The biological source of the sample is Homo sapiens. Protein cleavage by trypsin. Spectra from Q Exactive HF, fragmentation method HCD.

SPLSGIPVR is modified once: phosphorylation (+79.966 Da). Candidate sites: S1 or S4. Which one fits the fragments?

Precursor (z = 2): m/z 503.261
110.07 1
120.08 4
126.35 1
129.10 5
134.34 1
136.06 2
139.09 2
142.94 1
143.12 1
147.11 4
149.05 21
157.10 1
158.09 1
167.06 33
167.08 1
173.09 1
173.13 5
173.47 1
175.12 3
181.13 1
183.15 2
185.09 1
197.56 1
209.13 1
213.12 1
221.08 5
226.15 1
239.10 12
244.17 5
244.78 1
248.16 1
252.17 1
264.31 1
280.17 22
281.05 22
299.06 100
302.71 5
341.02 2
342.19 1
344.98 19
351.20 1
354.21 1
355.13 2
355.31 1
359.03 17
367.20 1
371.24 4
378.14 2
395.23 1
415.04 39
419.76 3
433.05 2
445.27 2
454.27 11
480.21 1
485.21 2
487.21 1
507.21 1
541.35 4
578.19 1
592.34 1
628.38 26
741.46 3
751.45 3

Ion(s) y(8)^2 at 419.76, y(6) at 628.38 and y(7) at 741.46: match for S1, no match for S4. The modification sits at S1, so the peptide is S(+79.97)PLSGIPVR.

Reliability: 0.99
Ion assignments: y(6) 628.38; b(3)-H3PO4 280.17; p-H3PO4^2 454.27; y(5) 541.35; y(3) 371.24; y(8)^2 419.76; y(7) 741.46; y(1) 175.12; b(3) 378.14; b(2)-H3PO4 167.08; y(3)-NH3 354.21; b(4)-H3PO4 367.20; y(1)-NH3 158.09